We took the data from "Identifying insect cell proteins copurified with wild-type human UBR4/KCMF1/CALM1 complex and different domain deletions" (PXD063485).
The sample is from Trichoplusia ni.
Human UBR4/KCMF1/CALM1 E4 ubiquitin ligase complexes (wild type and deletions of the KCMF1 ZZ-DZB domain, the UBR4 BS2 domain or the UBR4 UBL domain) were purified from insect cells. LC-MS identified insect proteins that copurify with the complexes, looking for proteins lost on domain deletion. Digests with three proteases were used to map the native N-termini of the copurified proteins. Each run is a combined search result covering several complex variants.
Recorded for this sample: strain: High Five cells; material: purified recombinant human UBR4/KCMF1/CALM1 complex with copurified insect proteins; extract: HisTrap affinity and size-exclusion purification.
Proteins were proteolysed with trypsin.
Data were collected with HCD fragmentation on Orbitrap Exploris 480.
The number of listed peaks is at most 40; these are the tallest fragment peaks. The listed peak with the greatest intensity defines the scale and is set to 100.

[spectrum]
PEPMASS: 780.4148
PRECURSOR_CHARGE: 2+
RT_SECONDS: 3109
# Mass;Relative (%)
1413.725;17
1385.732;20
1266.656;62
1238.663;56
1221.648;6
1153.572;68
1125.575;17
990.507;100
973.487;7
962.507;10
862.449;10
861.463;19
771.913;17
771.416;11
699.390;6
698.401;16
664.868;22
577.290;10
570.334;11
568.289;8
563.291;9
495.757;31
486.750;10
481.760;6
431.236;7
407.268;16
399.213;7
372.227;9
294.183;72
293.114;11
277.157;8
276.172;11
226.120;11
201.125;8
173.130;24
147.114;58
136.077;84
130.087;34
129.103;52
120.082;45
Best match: QNRVSIYEYLFK
Conf.: 99%
Could also be: -
PTMs: none
Formula: C73H110N18O20
Theoretical neutral mass: 1558.8144 Da
Error: +0.4 ppm
Explained intensity: 92%
Bond coverage: 7 of 11
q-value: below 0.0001
Source protein: 40S ribosomal protein S10 (LOC113508227, A0A7E5X3M5)
Protein positions: 6-17
Organism: Trichoplusia ni
Neutral mass: 1558.815 Da
Residues whose order the peaks leave open: Q1-R3, V4-I6
Assignments:
| m/z | ion |
|---|---|
| 120.082 | F immonium |
| 129.103 | y1-H2O |
| 130.087 | y1-NH3 |
| 136.077 | Y immonium |
| 147.114 | y1 |
| 173.130 | internal SI-CO |
| 201.125 | internal SI |
| 276.172 | y2-H2O |
| 277.157 | y2-NH3 |
| 293.114 | internal YE |
| 294.183 | y2 |
| 399.213 | b3 |
| 407.268 | y3 |
| 431.236 | b7++ |
| 486.750 | b8-H2O++ |
| 495.757 | b8++ |
| 568.289 | b5-NH3 |
| 570.334 | y4 |
| 577.290 | b9++ |
| 698.401 | b6 |
| 771.416 | precursor-H2O++ |
| 771.913 | precursor-NH3++ |
| 861.463 | b7 |
| 962.507 | a8 |
| 973.487 | b8-NH3 |
| 990.507 | b8 |
| 1125.575 | a9 |
| 1153.572 | b9 |
| 1238.663 | a10 |
| 1266.656 | b10 |
| 1385.732 | a11 |
| 1413.725 | b11 |